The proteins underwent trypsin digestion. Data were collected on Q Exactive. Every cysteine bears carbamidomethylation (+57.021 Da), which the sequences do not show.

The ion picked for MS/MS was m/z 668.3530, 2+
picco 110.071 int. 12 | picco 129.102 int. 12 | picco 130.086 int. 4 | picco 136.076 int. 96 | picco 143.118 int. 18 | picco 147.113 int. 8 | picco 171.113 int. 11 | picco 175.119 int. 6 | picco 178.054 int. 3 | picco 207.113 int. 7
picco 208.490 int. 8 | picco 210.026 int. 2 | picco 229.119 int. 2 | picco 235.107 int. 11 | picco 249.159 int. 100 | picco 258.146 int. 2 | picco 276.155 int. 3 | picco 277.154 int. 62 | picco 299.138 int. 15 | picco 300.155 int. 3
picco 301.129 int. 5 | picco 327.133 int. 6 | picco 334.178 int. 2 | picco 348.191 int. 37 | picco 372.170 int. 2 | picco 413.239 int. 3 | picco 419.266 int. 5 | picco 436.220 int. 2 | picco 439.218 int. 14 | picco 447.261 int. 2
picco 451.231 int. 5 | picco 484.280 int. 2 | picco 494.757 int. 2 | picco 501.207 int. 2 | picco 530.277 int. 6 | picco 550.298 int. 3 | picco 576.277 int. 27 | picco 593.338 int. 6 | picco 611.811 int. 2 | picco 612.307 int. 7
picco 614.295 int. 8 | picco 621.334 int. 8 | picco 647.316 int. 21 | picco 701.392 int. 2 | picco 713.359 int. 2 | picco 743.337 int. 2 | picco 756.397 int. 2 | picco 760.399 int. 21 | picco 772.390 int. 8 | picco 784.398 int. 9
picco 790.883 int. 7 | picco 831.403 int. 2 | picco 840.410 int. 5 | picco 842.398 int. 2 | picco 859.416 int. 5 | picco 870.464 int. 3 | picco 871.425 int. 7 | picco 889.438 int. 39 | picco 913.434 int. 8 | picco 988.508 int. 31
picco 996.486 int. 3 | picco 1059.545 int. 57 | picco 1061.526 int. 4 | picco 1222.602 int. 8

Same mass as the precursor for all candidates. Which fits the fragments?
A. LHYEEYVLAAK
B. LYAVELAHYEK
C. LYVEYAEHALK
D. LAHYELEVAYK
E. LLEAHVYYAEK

LYAVELAHYEK, option B.

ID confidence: very high
Fragment matches: 110.07 (H immonium) | 129.10 (y1-18) | 130.09 (y1-17) | 136.08 (Y immonium) | 143.12 (internal AV-28) | 147.11 (y1) | 171.11 (internal AV) | 207.11 (internal YA-28) | 229.12 (internal VE) | 235.11 (internal YA) | 249.16 (a2) | 258.15 (y2-18) | 276.16 (y2) | 277.15 (b2) | 300.16 (internal AVE) | 301.13 (internal HY) | 334.18 (internal YAV) | 348.19 (b3) | 413.24 (internal AVEL) | 419.27 (a4) | 436.22 (y7-18(2+)) | 439.22 (y3) | 447.26 (b4) | 451.23 (internal ELAH) | 494.76 (y8(2+)) | 501.21 (internal AHYE) | 530.28 (y9(2+)) | 576.28 (y4) | 611.81 (y10(2+)) | 647.32 (y5) | 760.40 (y6) | 871.43 (y7-18) | 889.44 (y7) | 988.51 (y8) | 1059.55 (y9) | 1222.60 (y10)